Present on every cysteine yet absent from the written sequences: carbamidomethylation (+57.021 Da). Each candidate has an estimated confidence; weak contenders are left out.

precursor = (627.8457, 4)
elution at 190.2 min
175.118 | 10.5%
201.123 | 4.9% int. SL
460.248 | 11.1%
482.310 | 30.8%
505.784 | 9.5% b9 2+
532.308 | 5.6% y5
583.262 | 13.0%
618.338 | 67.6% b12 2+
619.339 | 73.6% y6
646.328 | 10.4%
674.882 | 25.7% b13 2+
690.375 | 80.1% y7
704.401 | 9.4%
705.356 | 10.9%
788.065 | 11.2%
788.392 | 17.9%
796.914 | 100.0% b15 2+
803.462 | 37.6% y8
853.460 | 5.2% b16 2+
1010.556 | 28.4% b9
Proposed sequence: RALKLESPDPGALEDILASGQSLK, probability 90%
PTMs: none
Monoisotopic mass: 2507.3595 Da
Explained intensity: 78%
Cleavages seen: 8 of 23
Source protein: DNA helicase-related protein (PP_3691, Q88GN0)
Residues: 423-446
Observed mass: 2507.354 Da
Stretches of unproven order: R1-D9, P10-A12, E14-D15, G20-K24

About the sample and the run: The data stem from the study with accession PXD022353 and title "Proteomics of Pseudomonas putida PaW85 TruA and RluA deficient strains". The sample is from Pseudomonas putida KT2440. Experimental condition: strain: PaW85 (KT2440 isogenic); material: whole cells; genotype: rluA deletion; medium: M9 glucose + casamino acids; time: mid-log phase. The protease used was trypsin. Instrument | LTQ Orbitrap XL.